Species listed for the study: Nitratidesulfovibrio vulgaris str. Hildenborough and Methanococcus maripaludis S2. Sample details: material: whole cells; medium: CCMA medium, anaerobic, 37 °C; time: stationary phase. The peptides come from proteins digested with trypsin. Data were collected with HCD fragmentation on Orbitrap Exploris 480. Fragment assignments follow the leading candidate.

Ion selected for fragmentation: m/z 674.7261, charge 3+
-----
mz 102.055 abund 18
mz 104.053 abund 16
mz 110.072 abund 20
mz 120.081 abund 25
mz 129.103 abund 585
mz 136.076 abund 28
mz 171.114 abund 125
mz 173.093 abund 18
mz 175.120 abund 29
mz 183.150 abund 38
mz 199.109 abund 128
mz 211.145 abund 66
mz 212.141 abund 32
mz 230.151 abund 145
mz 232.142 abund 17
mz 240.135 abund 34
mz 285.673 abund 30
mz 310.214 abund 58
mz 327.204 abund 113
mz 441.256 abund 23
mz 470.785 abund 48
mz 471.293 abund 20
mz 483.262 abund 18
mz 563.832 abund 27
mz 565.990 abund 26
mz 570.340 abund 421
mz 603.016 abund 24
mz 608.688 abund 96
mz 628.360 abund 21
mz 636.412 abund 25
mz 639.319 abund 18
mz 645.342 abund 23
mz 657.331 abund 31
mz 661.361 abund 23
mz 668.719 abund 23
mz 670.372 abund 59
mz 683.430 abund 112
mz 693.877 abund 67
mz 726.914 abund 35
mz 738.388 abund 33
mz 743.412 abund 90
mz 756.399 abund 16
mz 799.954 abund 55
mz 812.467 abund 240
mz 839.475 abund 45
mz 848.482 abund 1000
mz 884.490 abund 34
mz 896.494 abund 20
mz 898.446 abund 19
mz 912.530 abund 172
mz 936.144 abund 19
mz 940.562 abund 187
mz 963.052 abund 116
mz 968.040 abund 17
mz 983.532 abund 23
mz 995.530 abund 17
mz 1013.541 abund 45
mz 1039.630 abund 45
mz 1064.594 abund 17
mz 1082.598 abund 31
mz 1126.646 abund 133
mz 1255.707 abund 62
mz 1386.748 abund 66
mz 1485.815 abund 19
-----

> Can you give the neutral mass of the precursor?
Result 2021.156 Da; calc: (m/z − 1.00728) × 3.

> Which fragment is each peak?
175.12 y1 +R, 232.14 y2 +G, 570.34 y5 +PQL, 285.67 y5 2+, 683.43 y6 +I, 812.47 y7 +E, 940.56 y8 +K, 470.79 y8 2+, 1039.63 y9 +V, 563.83 y10 2+ +S, 1255.71 y11 +E, 628.36 y11 2+, 1386.75 y12 +M, 693.88 y12 2+, 1485.82 y13 +V, 743.41 y13 2+, 799.95 y14 2+ +L, 848.48 y15 2+ +P, 565.99 y15 3+, 912.53 y16 2+ +K, 608.69 y16 3+, 963.05 y17 2+ +T, 199.11 b2 +PT, 327.20 b3 +K, 636.41 b6 +PLV, 896.49 b8 +ME, 983.53 b9 +S, 1082.60 b10 +V, 670.37 b12 2+ +KE, 726.91 b13 2+ +I, 839.48 b15 2+ +PQ, 483.26 b9-H2O 2+, 1064.59 b10-H2O, 661.36 b12-H2O 2+, 171.11 a2, 668.72 prec-H2O 3+, 183.15 int. PL-CO, 211.15 int. PL, 212.14 int. TK-H2O, 230.15 int. TK, 310.21 int. PLV, 441.26 int. PLVM, 657.33 int. PLVMES, 102.06 imm(E), 104.05 imm(M)

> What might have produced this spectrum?
PTKPLVMESVKEIPQLGR - 99%